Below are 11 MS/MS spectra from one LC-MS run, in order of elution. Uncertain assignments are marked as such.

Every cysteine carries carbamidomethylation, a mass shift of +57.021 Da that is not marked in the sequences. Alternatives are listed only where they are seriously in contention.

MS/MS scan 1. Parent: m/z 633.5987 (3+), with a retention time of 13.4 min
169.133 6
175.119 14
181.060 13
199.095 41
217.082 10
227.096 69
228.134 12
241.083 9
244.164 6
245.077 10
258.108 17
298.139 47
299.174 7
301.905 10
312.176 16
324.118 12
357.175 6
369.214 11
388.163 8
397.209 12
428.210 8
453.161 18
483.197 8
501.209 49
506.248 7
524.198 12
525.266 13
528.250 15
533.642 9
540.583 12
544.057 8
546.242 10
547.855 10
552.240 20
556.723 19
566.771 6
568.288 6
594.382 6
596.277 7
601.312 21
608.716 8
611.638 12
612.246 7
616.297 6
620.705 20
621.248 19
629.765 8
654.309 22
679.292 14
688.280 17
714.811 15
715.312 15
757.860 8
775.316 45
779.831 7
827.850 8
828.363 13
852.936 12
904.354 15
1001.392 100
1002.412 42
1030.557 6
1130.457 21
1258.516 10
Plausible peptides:
- EDPEAVQEPESCSEHR (99%)
Error: -0.3 ppm | Share of listed intensity explained: 60%
Marked peaks: 175.119 y1, 217.082 a2, 228.134 VQ internal, 245.077 b2, 258.108 QE internal, 298.139 PEA internal, 299.174 AVQ internal, 312.176 y2, 324.118 b3-H2O, 357.175 VQE internal, 388.163 y6++, 397.209 PEAV internal, 428.210 EAVQ internal, 453.161 b4-H2O, 501.209 y8++, 524.198 b5-H2O, 525.266 PEAVQ internal, 528.250 y4, 552.240 y14+++, 556.723 y9-H2O++, 621.248 y10-NH3++, 629.765 y10++, 654.309 PEAVQE internal, 679.292 y11++, 688.280 y5, 714.811 y12++, 715.312 y12++ iso1, 775.316 y6, 827.850 y14++, 904.354 y7, 1001.392 y8, 1130.457 y9, 1258.516 y10

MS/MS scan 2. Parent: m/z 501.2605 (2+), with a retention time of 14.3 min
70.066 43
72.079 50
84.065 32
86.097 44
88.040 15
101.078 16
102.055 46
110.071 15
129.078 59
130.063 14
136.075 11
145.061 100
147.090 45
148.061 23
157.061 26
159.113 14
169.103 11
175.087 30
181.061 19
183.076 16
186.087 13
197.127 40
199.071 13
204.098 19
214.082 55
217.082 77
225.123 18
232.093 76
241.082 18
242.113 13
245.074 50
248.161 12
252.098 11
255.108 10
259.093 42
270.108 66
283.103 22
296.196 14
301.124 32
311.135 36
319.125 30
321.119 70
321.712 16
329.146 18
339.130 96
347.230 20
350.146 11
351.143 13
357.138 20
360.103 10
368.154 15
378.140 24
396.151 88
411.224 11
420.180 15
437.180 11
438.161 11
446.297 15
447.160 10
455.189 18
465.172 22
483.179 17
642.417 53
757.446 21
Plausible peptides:
- DEDPVVVTK (65%)
- none of these (35%)
Marked peaks: 70.066 Imm-P, 88.040 a1, 102.055 Imm-E, 217.082 a2, 245.074 b2, 248.161 y2, 296.196 PVV internal, 321.712 y6++, 347.230 y3, 360.103 b3, 411.224 DPVV internal, 446.297 y4, 642.417 y6, 757.446 y7

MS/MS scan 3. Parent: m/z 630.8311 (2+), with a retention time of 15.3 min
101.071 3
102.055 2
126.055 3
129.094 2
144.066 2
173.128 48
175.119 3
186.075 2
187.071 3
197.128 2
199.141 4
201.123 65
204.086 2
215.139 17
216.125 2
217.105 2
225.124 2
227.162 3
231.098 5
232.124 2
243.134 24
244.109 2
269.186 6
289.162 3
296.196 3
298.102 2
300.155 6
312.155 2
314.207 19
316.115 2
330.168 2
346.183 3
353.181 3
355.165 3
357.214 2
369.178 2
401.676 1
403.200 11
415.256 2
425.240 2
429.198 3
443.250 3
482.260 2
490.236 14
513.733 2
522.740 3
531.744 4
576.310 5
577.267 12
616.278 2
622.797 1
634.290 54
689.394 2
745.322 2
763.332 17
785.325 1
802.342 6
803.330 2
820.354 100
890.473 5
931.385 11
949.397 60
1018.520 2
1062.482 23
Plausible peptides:
- EIQSNISTVNR (70%)
- none of these (30%)
Marked peaks: 101.071 Imm-Q, 102.055 a1, 175.119 y1, 215.139 a2, 225.124 b2-H2O, 243.134 b2, 289.162 y2, 353.181 b3-H2O, 576.310 y5, 689.394 y6, 890.473 y8, 1018.520 y9

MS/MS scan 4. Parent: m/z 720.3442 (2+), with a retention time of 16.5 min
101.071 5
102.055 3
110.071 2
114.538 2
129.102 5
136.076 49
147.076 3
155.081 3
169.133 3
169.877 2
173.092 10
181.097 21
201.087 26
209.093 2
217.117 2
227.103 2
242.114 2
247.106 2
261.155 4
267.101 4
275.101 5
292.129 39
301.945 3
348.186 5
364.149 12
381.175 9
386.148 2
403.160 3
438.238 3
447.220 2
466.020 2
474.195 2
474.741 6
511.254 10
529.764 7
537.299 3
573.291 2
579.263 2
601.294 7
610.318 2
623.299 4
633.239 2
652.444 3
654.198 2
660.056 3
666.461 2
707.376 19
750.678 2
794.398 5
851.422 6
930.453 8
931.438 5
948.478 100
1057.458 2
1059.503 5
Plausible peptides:
- AEYQPGSPVYSNK (99%)
Error: +0.7 ppm | Share of listed intensity explained: 78%
Marked peaks: 101.071 Imm-Q, 102.055 Imm-E, 129.102 y1-H2O, 136.076 Imm-Y, 155.081 PG internal, 173.092 a2, 201.087 b2, 242.114 PGS internal, 261.155 y2, 292.129 YQ internal, 348.186 y3, 364.149 b3, 447.220 SPVY internal, 474.195 b4-H2O, 474.741 y9++, 511.254 y4, 529.764 y10-H2O++, 601.294 PGSPVY internal, 610.318 y5, 707.376 y6, 794.398 y7, 851.422 y8, 930.453 y9-H2O, 931.438 y9-NH3, 948.478 y9, 1059.503 y10-NH3

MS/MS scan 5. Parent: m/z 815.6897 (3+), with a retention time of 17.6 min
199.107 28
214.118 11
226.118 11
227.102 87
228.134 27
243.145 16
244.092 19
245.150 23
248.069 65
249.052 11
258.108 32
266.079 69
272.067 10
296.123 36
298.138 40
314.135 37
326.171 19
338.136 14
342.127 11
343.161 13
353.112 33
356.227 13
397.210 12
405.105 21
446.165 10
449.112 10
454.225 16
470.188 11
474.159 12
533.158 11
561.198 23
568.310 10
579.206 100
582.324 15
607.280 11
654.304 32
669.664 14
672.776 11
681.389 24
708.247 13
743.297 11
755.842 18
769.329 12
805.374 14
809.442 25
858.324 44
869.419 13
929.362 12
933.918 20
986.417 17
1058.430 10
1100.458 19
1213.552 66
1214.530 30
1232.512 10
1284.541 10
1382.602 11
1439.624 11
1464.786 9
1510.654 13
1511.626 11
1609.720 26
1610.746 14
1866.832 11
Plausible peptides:
- INKPEVQCEDPEAVQEPESCS (99%)
Error: +0.0 ppm | Share of listed intensity explained: 70%
Marked peaks: 199.107 PE-CO internal, 227.102 PE internal, 228.134 b2, 243.145 NK internal, 248.069 y2-H2O, 258.108 QE internal, 266.079 y2, 296.123 PES-H2O internal, 298.138 PEA internal, 314.135 PES internal, 326.171 PEV internal, 342.127 EDP internal, 353.112 y3, 356.227 b3, 405.105 CED internal, 454.225 PEVQ internal, 474.159 PESC internal, 561.198 y5-H2O, 579.206 y5, 582.324 b5, 607.280 b10++, 654.304 PEAVQE internal, 681.389 b6, 708.247 y6, 743.297 PEVQCE internal, 755.842 b13++, 805.374 b14++, 809.442 b7, 869.419 b15++, 933.918 b16++, 1100.458 y19-H2O++, 1213.552 b10, 1232.512 y11, 1439.624 b12, 1866.832 b16

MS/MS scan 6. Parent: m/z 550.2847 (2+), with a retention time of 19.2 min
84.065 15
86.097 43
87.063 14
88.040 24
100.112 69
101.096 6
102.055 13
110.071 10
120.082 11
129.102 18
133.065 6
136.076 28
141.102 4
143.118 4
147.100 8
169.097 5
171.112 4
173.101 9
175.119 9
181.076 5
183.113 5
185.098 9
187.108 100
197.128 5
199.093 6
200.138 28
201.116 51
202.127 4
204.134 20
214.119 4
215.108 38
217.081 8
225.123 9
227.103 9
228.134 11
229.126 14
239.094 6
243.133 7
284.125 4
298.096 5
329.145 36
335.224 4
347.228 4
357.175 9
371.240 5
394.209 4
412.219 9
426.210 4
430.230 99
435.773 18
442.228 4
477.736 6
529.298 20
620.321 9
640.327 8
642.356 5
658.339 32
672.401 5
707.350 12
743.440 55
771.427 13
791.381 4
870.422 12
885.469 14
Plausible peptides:
- DVNIEVPEGK (99%)
Error: -0.8 ppm | Share of listed intensity explained: 52%
Marked peaks: 86.097 Imm-L/I, 88.040 a1, 102.055 Imm-E, 129.102 y1-H2O, 187.108 a2, 197.128 VP internal, 200.138 NI-CO internal, 204.134 y2, 214.119 VN internal, 225.123 IE-H2O internal, 227.103 PE internal, 228.134 NI internal, 243.133 IE internal, 284.125 PEG internal, 329.145 b3, 357.175 NIE internal, 412.219 y4-H2O, 430.230 y4, 442.228 b4, 529.298 y5, 640.327 y6-H2O, 658.339 y6, 771.427 y7, 885.469 y8

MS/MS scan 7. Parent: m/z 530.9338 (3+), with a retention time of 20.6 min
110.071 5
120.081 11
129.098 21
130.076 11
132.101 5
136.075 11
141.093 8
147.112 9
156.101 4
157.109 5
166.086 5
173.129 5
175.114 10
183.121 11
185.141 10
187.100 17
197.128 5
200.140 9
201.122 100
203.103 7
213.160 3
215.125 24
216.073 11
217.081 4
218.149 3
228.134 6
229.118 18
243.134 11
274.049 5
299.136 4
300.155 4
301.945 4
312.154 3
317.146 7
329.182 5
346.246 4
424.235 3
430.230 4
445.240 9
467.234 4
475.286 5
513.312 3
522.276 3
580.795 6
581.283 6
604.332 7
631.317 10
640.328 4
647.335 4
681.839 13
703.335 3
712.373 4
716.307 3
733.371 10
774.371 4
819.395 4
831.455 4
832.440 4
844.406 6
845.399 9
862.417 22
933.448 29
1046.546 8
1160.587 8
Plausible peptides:
- DLTTNLAEEEEKAK (99%)
Error: +0.7 ppm | Share of listed intensity explained: 55%
Marked peaks: 147.112 y1, 200.140 y2-H2O, 201.122 a2, 203.103 TT internal, 218.149 y2, 228.134 NL internal, 229.118 b2, 299.136 TTN-H2O internal, 312.154 b3-H2O, 317.146 TTN internal, 329.182 TNL internal, 346.246 y3, 430.230 LTTN internal, 467.234 y8++, 475.286 y4, 580.795 y10++, 604.332 y5, 631.317 y11++, 640.328 b6-H2O, 681.839 y12++, 733.371 y6, 844.406 y7-H2O, 845.399 y7-NH3, 862.417 y7, 933.448 y8, 1046.546 y9, 1160.587 y10

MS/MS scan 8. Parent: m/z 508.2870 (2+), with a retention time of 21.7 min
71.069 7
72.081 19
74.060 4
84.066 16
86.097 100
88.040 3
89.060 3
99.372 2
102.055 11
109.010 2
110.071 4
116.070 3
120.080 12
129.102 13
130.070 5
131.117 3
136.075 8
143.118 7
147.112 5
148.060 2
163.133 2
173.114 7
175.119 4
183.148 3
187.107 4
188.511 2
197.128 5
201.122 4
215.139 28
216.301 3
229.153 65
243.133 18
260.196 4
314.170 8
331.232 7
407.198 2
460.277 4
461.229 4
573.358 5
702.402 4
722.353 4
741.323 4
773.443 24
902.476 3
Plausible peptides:
- LQ[Deamidated]AEIEALK (99%)
Error: -0.3 ppm | Share of listed intensity explained: 52%
Marked peaks: 86.097 Imm-L/I, 102.055 Imm-E, 129.102 y1-H2O, 147.112 y1, 215.139 a2, 243.133 b2, 260.196 y2, 314.170 b3, 331.232 y3, 460.277 y4, 573.358 y5, 702.402 y6, 773.443 y7, 902.476 y8

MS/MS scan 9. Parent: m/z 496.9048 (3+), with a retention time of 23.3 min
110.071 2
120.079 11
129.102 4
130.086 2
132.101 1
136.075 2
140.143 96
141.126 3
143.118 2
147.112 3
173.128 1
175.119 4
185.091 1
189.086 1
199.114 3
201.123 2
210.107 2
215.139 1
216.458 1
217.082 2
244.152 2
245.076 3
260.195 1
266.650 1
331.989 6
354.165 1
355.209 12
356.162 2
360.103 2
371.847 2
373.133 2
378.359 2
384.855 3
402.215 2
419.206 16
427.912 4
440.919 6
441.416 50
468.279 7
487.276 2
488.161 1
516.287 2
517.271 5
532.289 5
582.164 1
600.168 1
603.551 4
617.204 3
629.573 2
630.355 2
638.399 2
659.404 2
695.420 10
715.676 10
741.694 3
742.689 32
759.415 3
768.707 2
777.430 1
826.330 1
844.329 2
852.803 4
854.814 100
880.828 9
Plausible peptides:
- N[Deamidated]EDQEIGGIIPM[Oxidation]R (90%)
Error: -0.0 ppm | Share of listed intensity explained: 14%
Marked peaks: 175.119 y1, 210.107 y3++, 217.082 a2, 245.076 b2, 266.650 y4++, 355.209 y3-CH4SO, 360.103 b3, 419.206 y3, 488.161 b4, 532.289 y4, 617.204 b5, 638.399 y6-CH4SO, 695.420 y7-CH4SO, 759.415 y7, 844.329 b8

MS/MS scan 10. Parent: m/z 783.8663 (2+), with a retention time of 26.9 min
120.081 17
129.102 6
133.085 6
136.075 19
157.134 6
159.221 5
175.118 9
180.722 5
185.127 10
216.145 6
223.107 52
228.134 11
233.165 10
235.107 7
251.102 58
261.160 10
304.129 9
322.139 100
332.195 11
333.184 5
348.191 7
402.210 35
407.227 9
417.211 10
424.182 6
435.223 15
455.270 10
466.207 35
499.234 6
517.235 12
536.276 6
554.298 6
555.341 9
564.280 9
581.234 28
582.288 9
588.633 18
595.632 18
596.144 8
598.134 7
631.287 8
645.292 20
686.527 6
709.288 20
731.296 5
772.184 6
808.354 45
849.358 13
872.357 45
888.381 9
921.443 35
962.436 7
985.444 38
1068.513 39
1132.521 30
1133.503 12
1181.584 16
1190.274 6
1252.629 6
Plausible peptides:
- SYALFLYQN[Deamidated]SGM[Oxidation]R (99%)
Error: -0.2 ppm | Share of listed intensity explained: 75%
Marked peaks: 120.081 Imm-F, 136.075 Imm-Y, 157.134 AL-CO internal, 175.118 y1, 185.127 AL internal, 223.107 a2, 233.165 LF-CO internal, 235.107 YA internal, 251.102 b2, 261.160 LF internal, 304.129 b3-H2O, 322.139 b3, 332.195 ALF internal, 348.191 YAL internal, 402.210 y4-CH4SO, 407.227 a4, 417.211 b4-H2O, 435.223 b4, 466.207 y4, 517.235 y5-CH4SO, 554.298 a5, 564.280 b5-H2O, 581.234 y5, 582.288 b5, 645.292 y6-CH4SO, 709.288 y6, 808.354 y7-CH4SO, 872.357 y7, 921.443 y8-CH4SO, 985.444 y8, 1068.513 y9-CH4SO, 1252.629 y11-CH4SO

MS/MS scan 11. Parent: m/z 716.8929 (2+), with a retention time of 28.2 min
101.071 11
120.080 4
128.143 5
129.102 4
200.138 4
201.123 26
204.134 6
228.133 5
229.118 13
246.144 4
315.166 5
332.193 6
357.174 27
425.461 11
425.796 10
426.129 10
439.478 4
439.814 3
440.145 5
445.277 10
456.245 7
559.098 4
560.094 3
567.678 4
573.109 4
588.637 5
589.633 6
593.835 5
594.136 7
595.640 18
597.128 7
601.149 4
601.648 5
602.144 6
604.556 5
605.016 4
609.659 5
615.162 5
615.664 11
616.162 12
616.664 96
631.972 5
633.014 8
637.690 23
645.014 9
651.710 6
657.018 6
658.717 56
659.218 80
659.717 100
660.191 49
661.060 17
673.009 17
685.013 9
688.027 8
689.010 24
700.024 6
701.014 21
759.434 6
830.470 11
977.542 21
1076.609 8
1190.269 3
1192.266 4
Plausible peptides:
- DIQVFANTVLQGK (99%)
Error: -0.6 ppm | Share of listed intensity explained: 19%
Marked peaks: 101.071 Imm-Q, 120.080 Imm-F, 129.102 y1-H2O, 201.123 a2, 204.134 y2, 229.118 b2, 315.166 y3-NH3, 332.193 y3, 357.174 b3, 445.277 y4, 456.245 b4, 593.835 y11-H2O++, 759.434 y7, 830.470 y8, 977.542 y9, 1076.609 y10

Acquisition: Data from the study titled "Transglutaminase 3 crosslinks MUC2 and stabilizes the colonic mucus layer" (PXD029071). Taxon: Mus musculus. Experimental condition: strain: C57BL/6N; material: colonic mucus, MUC2 gel band; genotype: wild type. Protease for the digest: trypsin. Instrument | Q Exactive HF.